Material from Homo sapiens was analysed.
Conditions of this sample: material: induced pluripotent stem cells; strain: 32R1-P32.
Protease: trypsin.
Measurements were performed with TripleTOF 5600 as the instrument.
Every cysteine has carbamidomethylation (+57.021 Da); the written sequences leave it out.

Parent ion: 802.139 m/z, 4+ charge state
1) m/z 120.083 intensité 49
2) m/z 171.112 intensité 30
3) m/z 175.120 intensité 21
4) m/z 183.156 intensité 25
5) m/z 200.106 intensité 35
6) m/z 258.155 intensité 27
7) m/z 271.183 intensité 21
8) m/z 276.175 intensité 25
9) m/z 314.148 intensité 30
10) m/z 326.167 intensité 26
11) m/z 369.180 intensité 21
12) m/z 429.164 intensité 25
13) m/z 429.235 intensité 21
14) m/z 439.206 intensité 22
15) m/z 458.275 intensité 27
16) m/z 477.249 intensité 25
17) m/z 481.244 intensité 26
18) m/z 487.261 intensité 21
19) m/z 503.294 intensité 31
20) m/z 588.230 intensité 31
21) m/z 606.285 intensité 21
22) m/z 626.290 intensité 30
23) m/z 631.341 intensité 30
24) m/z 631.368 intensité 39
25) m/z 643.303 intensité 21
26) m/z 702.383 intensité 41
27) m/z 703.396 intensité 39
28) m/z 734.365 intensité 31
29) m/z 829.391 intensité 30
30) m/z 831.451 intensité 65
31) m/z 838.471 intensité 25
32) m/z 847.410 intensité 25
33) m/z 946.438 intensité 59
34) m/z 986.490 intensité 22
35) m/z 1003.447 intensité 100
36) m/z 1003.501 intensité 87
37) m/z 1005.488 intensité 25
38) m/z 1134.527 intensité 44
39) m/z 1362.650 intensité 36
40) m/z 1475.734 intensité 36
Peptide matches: {"GLSISGEGGAFEQQAAGAVLDLMGDEAQNLTR": "90%"}
PTMs: none | Calculated monoisotopic mass: 3204.5357 Da | Matched intensity: 30% | Bond coverage: 9 of 31 | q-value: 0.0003 | From protein: ATP-dependent RNA helicase DDX54 (DDX54, Q8TDD1) | Organism: Homo sapiens | Measured neutral mass: 3204.527 Da
Fragment annotation: immonium F at 120.083 | b2 at 171.112 | y1 at 175.120 | y2-H2O at 258.155 | internal-AQN at 314.148 | y4 at 503.294 | y5 at 631.341 | y6 at 702.383 | b10 at 829.391 | y10 at 1134.527 | y12 at 1362.650 | y13 at 1475.734